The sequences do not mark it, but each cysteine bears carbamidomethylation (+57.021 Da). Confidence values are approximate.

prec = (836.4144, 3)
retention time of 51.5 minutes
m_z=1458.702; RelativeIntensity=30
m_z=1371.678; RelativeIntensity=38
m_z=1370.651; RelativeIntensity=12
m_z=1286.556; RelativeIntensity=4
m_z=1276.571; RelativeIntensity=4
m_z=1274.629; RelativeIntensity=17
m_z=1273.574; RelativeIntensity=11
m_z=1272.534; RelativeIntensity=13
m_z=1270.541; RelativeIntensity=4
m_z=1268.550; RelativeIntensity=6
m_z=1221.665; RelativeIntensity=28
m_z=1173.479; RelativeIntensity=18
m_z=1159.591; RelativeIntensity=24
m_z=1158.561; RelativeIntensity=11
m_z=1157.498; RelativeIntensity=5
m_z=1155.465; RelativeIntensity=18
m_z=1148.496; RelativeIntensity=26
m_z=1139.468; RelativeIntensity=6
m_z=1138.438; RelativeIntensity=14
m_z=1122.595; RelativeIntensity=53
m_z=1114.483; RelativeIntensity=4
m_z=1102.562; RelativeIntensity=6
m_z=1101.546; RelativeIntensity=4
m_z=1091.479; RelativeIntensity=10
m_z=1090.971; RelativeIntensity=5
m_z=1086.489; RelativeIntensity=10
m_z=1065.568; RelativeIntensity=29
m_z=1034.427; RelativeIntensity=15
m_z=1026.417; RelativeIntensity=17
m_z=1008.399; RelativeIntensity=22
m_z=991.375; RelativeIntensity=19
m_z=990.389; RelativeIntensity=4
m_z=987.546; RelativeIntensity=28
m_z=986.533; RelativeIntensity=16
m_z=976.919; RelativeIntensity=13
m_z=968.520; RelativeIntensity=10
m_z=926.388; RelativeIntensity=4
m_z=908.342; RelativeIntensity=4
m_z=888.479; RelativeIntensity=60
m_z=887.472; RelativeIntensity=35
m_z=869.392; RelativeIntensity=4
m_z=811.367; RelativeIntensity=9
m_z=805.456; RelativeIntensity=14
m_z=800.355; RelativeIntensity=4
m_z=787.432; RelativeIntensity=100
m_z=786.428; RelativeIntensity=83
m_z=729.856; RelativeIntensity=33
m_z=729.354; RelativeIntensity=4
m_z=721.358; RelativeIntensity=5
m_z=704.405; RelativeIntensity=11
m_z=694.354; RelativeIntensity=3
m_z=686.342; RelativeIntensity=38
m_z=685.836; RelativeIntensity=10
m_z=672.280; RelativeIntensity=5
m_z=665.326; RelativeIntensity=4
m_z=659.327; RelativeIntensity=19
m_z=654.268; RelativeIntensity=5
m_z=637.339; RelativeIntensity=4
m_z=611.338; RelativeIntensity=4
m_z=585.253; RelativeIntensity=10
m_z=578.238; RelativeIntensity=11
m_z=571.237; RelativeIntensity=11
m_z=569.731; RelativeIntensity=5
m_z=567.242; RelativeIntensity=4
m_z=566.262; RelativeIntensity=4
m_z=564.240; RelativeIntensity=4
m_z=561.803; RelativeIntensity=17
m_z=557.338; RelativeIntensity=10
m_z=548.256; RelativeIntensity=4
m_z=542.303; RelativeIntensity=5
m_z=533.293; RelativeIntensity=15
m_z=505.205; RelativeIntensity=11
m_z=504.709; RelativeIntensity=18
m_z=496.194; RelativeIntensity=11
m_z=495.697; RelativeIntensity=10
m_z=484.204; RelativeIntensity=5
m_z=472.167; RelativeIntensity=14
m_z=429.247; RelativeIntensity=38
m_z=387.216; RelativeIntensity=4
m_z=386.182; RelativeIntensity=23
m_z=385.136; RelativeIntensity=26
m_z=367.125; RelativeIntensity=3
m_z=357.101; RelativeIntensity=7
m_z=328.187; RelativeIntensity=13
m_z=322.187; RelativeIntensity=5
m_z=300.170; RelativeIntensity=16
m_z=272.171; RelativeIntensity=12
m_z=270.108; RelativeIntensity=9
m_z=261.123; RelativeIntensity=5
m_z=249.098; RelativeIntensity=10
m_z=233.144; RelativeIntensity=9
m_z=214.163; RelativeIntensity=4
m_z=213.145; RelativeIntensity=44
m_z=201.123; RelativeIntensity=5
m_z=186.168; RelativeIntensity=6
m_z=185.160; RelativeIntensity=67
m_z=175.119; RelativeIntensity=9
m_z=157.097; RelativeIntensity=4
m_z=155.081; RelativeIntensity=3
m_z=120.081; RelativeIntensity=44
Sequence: QHEQSEDATFIVGPYTFKPGQK (prob. 90%)
Modified residues: none | Theoretical neutral mass: 2506.2129 Da | Precursor mass error: +3.4 ppm | Share of listed intensity explained: 33% | Bond coverage: 10 of 21 | Protein match: DNA-binding response regulator (BruAb1_1981, Q57AP9) | Organism: Brucella abortus | Measured neutral mass: 2506.221 Da | Order not shown by the fragments: Q1-T9, P19-K22
Marked peaks: 787.432 is y(7)-H2O | 1122.595 is y(10) | 120.081 is imm F | 429.247 is y(4) | 1065.568 is y(9) | 1221.665 is y(11) | 1008.399 is b(9)-H2O | 1173.479 is b(10) | 1155.465 is b(10)-H2O | 504.709 is b(9)-H2O^2 | 561.803 is y(10)^2 | 1026.417 is b(9) | 533.293 is y(9)^2 | 805.456 is y(7) | 578.238 is b(10)-H2O^2 | 505.205 is b(9)-NH3^2 | 704.405 is y(6) | 249.098 is b(2)-NH3 | 557.338 is y(5) | 968.520 is y(8) | 1268.550 is b(11)-H2O | 637.339 is PYTFK internal | 1286.556 is b(11) | 611.338 is y(11)^2 | 908.342 is b(8)-NH3

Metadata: Organism(s): Brucella abortus. Sample conditions: strain: 104-M; material: cells. The sample was digested using trypsin. Run on Q Exactive.